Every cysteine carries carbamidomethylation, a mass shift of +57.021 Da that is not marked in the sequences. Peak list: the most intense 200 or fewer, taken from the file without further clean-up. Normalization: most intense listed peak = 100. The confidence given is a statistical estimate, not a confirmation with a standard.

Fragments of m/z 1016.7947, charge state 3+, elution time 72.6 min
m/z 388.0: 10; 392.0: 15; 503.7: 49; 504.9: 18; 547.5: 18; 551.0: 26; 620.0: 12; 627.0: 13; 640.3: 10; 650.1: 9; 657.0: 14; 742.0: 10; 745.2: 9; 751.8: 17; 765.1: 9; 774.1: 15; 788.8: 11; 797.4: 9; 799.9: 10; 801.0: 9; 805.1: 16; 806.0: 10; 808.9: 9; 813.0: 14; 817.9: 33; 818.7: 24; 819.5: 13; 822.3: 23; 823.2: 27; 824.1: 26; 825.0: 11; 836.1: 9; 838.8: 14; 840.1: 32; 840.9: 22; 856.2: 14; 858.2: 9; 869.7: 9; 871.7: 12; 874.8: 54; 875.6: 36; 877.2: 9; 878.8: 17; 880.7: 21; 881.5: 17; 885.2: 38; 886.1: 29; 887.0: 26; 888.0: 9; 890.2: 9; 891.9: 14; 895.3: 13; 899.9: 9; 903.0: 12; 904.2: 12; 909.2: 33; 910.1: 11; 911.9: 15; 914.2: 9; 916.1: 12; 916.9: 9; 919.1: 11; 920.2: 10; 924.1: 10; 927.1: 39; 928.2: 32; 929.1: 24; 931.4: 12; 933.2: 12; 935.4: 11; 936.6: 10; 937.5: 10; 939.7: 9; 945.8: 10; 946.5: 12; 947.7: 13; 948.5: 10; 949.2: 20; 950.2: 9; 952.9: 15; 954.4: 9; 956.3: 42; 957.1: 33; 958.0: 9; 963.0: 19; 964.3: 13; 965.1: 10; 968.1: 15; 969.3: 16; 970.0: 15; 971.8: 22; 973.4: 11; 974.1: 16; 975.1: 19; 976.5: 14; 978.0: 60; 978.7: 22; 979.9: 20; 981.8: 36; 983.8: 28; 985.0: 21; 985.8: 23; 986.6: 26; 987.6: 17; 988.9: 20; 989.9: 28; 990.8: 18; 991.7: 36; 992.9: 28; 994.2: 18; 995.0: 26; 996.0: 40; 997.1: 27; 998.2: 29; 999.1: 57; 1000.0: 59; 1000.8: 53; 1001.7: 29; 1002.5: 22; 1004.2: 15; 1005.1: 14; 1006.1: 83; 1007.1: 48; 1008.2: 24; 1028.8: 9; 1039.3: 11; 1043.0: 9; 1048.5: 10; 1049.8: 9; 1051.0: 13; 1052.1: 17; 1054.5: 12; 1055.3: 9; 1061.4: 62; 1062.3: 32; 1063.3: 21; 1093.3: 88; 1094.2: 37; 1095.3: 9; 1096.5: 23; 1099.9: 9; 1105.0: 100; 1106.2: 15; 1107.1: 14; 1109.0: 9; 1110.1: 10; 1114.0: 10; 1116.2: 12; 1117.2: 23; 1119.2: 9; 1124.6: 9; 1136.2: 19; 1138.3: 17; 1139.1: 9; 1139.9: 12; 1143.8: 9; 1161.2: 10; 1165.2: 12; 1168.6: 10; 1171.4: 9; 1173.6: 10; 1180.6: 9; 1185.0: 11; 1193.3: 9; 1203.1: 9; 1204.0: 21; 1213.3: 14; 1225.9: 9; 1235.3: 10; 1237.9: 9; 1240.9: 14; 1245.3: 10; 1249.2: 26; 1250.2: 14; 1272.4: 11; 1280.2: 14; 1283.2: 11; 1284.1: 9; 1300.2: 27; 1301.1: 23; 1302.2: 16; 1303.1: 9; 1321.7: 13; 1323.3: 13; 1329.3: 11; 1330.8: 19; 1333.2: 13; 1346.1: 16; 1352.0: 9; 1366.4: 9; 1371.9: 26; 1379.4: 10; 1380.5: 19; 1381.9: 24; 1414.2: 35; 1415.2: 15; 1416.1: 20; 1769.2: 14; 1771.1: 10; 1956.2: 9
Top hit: YGANVDGYSPIYNPEEWSPSGDVYVGGR (prob. 90%)
Mods: none
Chemical formula: C137H190N34O46
Theoretical neutral mass: 3047.3573 Da
Error: +1.6 ppm
Explained intensity: 27%
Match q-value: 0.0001
Residues the ladder does not order: Y1-D6, G7-Y8, P10-I11, P14-E16, G26-R28
Ions assigned:
- 388.0: y4
- 551.0: y5
- 650.1: y6
- 765.1: y7
- 822.3: y8
- 909.2: y9
- 1006.1: y10
- 503.7: y10²⁺
- 1093.3: y11
- 817.9: y15²⁺
- 874.8: y16²⁺
- 956.3: y17²⁺
- 1061.4: y19²⁺
- 1105.0: y20²⁺
- 620.0: b6
- 840.1: b8
- 927.1: b9
- 885.2: b16²⁺
- 978.0: b17²⁺
- 1330.8: b24²⁺
- 1380.5: b25²⁺
- 805.1: y8-NH3
- 1414.2: y26²⁺ or b13
- 806.0: y8-NH3 iso1
- 840.9: b8 iso1
- 910.1: y9 iso1
- 1007.1: y10 iso1
- 1094.2: y11 iso1

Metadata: Proteins were digested with trypsin. MS2 fragmentation method: CID. Fragments were measured at unit resolution, so match them within 0.5 m/z.